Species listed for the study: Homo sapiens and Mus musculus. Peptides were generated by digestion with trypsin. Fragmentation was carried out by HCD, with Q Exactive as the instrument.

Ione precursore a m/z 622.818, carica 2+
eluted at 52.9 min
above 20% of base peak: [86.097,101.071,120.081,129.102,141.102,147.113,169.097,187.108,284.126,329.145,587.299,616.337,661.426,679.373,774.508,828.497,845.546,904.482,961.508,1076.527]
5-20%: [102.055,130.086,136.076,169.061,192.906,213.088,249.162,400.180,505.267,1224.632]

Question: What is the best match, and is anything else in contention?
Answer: APDGPQSGFQLK - secure

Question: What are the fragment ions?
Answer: 86.097 is immonium L/I | 101.071 is immonium Q | 120.081 is immonium F | 129.102 is y_1-H2O | 130.086 is y_1-NH3 | 141.102 is a_2 | 147.113 is y_1 | 169.097 is b_2 | 213.088 is internal-PD | 284.126 is b_3 | 587.299 is y_11++ | 679.373 is y_6 | 904.482 is y_8 | 961.508 is y_9 | 1076.527 is y_10

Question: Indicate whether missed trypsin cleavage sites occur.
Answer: There are none.

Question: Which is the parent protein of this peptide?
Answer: Ankyrin-3 (ANK3, Q12955, Homo sapiens), residues 2700 to 2711.

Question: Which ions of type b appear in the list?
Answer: b2 and b3.